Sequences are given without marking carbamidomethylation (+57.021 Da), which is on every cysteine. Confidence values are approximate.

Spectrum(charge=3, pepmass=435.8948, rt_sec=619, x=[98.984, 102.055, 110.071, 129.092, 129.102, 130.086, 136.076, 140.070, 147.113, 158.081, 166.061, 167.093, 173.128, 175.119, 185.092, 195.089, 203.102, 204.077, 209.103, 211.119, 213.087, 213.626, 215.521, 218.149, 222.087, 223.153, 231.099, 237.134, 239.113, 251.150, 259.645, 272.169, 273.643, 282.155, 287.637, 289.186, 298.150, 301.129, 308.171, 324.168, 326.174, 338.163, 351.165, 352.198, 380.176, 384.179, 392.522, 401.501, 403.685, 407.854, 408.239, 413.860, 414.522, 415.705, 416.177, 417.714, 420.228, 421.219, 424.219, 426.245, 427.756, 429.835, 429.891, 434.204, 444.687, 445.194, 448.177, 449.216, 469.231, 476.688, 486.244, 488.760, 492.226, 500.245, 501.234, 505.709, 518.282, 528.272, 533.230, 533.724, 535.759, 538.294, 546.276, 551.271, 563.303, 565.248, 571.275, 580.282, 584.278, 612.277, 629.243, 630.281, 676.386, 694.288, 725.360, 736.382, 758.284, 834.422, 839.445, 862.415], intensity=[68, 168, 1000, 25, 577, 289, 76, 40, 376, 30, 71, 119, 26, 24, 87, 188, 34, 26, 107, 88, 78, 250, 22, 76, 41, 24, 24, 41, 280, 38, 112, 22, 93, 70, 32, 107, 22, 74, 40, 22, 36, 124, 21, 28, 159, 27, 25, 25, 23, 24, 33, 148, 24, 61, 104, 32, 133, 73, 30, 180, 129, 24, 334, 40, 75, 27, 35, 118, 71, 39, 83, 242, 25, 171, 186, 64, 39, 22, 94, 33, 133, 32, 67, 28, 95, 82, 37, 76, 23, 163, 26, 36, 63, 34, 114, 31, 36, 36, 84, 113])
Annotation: {"147.113": "y1 +K", "218.149": "y2 +A", "289.186": "y3 +A", "426.245": "y4 +H", "213.626": "y4++", "563.303": "y5 +H", "282.155": "y5++", "676.386": "y6 +L", "839.445": "y7 +Y", "420.228": "y7++", "488.760": "y8++ +H", "326.174": "y8+++", "538.294": "y9++ +V", "231.099": "b2 +ET", "630.281": "b5 +VHY", "580.282": "b10++", "129.102": "y1-H2O", "130.086": "y1-NH3", "546.276": "y5-NH3", "273.643": "y5-NH3++", "213.087": "b2-H2O", "449.216": "b4-H2O", "612.277": "b5-H2O", "725.360": "b6-H2O", "862.415": "b7-H2O", "500.245": "b8-H2O++", "535.759": "b9-H2O++", "571.275": "b10-H2O++", "102.055": "a1", "203.102": "a2", "429.891": "prec-H2O+++", "209.103": "int(HA)", "223.153": "int(LH-CO)", "237.134": "int(VH)", "251.150": "int(LH)", "301.129": "int(HY)", "551.271": "int(HYLH)", "110.071": "imm. H", "136.076": "imm. Y"}
Best candidate: ETVHYLHHAAK
How sure: 0.99
PTMs: none
Chemical formula: C59H88N18O16
Calculated monoisotopic mass: 1304.6626 Da
Bonds covered: 9 of 10
Protein: Adenylosuccinate synthetase (100116750, A0A7M7G2D9)
Residues: 234-244
Neutral mass: 1304.663 Da

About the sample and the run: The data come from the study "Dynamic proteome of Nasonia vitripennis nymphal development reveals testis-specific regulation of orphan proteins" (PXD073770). The sample originates from Nasonia vitripennis. Digestion was done with trypsin. For these measurements the instrument was Q Exactive HF.